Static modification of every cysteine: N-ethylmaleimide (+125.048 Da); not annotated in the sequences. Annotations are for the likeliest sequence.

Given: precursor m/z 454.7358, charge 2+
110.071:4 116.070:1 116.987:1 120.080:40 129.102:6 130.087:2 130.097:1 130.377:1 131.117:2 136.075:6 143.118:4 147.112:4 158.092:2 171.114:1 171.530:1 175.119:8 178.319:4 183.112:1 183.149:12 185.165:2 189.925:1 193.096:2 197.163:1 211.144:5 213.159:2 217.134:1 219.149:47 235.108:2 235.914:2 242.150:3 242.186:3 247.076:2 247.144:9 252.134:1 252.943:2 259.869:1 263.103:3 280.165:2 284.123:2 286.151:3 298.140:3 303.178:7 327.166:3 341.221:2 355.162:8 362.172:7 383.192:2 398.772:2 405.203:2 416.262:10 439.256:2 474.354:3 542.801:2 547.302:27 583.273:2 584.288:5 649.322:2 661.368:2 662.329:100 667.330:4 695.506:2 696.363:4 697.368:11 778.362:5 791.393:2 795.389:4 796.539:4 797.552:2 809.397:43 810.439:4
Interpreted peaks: 120.080 imm(F), 158.092 y1-NH3, 175.119 y1, 219.149 a2, 235.108 internal-FD-CO, 242.150 internal-IQ, 247.076 internal-DM, 247.144 b2, 263.103 internal-FD, 286.151 y2-NH3, 303.178 y2, 362.172 b3, 405.203 y6^2, 416.262 y3, 547.302 y4, 662.329 y5, 791.393 y6-H2O, 809.397 y6
Possible sequences:
  VFDMIQR, 99%
Formula: C40H65N11O11S
Error: -1.7 ppm
Share of listed intensity explained: 67%
Observed mass: 907.457 Da
Order not fixed by the main ion series: none

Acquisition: The study's record names Yarrowia lipolytica and Rhodotorula toruloides. Sample details: strain: IFO0880; material: cells; method: label-free data-dependent acquisition, Orbitrap Fusion Lumos. The digest was prepared with trypsin. Peptides were fragmented with HCD.